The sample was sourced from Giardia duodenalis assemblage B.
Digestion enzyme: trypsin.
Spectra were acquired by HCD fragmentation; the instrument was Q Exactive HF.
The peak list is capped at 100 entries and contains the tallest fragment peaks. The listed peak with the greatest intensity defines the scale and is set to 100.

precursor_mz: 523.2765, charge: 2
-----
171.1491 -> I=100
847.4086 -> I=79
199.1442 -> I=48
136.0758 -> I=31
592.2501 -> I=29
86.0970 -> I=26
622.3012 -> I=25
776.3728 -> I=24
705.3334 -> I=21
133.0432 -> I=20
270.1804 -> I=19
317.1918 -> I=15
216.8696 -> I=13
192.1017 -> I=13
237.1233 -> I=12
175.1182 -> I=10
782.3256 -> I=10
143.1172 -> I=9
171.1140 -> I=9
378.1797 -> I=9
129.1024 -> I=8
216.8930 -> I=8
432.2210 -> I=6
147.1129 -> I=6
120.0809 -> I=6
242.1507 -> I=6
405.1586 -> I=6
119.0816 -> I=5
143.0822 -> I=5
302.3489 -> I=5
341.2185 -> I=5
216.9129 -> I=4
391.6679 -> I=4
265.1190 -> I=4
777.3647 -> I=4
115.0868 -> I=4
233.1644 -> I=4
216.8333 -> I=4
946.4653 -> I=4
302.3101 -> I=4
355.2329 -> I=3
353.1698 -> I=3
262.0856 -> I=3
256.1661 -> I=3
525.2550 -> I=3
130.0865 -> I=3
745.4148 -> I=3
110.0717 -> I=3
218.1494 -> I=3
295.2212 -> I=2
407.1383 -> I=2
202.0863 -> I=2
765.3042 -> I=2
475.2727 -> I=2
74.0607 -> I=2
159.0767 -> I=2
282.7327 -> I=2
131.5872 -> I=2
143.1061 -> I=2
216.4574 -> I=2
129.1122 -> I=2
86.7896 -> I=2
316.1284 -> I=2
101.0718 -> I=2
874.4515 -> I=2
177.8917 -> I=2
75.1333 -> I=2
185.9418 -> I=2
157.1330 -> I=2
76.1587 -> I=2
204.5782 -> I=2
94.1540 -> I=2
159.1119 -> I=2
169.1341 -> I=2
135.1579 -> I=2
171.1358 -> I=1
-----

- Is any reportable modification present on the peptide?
  The answer is yes: carbamidomethylation on C6.

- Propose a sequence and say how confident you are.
  VVAALC(cam)DAAR, 0.99

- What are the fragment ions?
  175.1182 -> y1, 317.1918 -> y3, 432.2210 -> y4, 592.2501 -> y5, 705.3334 -> y6, 353.1698 -> y6^2, 776.3728 -> y7, 847.4086 -> y8, 946.4653 -> y9, 199.1442 -> b2, 270.1804 -> b3, 341.2185 -> b4, 171.1491 -> a2, 115.0868 -> internal AA-28, 143.0822 -> internal AA, 143.1172 -> internal VA-28, 171.1140 -> internal VA, 242.1507 -> internal VAA, 256.1661 -> internal AAL, 355.2329 -> internal VAAL, 86.0970 -> imm. L/I, 129.1122 -> imm. R, 133.0432 -> imm. C(cam)

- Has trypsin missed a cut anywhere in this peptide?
  Missed cleavages: none.

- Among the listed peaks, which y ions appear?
  y1, y3, y4, y5, y6, y7, y8 and y9.